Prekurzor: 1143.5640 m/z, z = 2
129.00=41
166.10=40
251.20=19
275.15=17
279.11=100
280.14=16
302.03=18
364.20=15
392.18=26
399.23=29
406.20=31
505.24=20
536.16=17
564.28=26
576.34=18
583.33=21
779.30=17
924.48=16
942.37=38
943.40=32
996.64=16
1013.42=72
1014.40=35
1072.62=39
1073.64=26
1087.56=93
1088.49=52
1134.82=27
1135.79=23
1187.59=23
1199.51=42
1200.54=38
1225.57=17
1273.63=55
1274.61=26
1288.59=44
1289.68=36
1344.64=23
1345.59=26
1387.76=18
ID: (fo)-HLLGDTNYAWPTAEIAVMGAK, 85%
PTMs: formylation on the N-terminus
Elemental formula: C103H156N26O31S
Precursor mass error: -0.7 ppm
Matched intensity: 70%
Bonds covered: 12 of 20
Protein match: Propionyl-CoA carboxylase beta chain, mitochondrial (Pccb, Q99MN9)
Residues: 448-468
Taxon: Mus musculus
Measured neutral mass: 2285.113 Da
Order not shown by the fragments: G4-D5, T6-N7, P11-I15, G19-K21
Fragment matches: y3 = 275.15, y4 = 406.20, y5 = 505.24, y6 = 576.34, y11 = 1087.56, y12 = 1273.63, y13 = 1344.64, b1 = 166.10, b2 = 279.11, b3 = 392.18, b5 = 564.28, b7 = 779.30, b8 = 942.37, b9 = 1013.42, b10 = 1199.51, y1-18 = 129.00, b8-18 = 924.48, a2 = 251.20, a3 = 364.20, a5 = 536.16, precursor-18^2+ = 1134.82, b9 isotope = 1014.40, y11 isotope = 1088.49, b10 isotope = 1200.54, y12 isotope = 1274.61

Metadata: The digest was prepared with trypsin. Instrument used: Orbitrap Fusion. Fragmentation used: HCD. Fragment tolerance: 0.5 m/z.